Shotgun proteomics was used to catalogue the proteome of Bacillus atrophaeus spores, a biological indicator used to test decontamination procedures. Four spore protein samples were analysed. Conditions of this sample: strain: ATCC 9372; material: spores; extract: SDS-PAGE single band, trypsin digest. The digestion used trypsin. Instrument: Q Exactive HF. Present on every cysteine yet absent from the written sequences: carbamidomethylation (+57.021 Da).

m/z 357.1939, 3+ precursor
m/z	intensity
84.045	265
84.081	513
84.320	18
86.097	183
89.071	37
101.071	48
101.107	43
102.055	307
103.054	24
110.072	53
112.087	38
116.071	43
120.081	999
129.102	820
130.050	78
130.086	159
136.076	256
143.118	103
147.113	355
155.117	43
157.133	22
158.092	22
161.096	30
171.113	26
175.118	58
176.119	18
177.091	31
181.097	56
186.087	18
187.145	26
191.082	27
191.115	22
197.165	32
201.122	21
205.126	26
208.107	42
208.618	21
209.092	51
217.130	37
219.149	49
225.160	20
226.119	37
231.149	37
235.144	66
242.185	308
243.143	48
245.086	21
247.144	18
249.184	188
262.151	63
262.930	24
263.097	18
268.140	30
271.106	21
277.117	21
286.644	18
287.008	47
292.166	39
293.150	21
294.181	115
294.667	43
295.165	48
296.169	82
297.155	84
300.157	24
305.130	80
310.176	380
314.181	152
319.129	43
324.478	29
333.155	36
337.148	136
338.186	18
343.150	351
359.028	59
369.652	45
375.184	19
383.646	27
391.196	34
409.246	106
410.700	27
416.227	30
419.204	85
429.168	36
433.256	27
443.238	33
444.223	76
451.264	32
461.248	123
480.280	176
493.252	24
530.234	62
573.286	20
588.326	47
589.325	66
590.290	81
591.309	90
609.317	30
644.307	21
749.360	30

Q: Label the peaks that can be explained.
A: 84.05 is imm. E-H2O, 84.08 is imm. K-NH3, 101.11 is a1, 102.06 is imm. E, 120.08 is imm. F, 129.10 is y1-H2O, 130.09 is y1-NH3, 136.08 is imm. Y, 147.11 is y1, 205.13 is y3++, 226.12 is b2-NH3, 243.14 is b2, 286.64 is b5-H2O++, 292.17 is y2-H2O, 293.15 is y2-NH3, 296.17 is b3-H2O, 297.16 is b3-NH3, 310.18 is y2, 314.18 is b3, 333.16 is internal-NAF, 409.25 is y3, 433.26 is a4, 443.24 is b4-H2O, 444.22 is b4-NH3, 461.25 is b4, 480.28 is y4, 590.29 is b5, 591.31 is y5-H2O, 609.32 is y5, 644.31 is b6-NH3

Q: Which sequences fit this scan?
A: KNAFEAVYK (99%)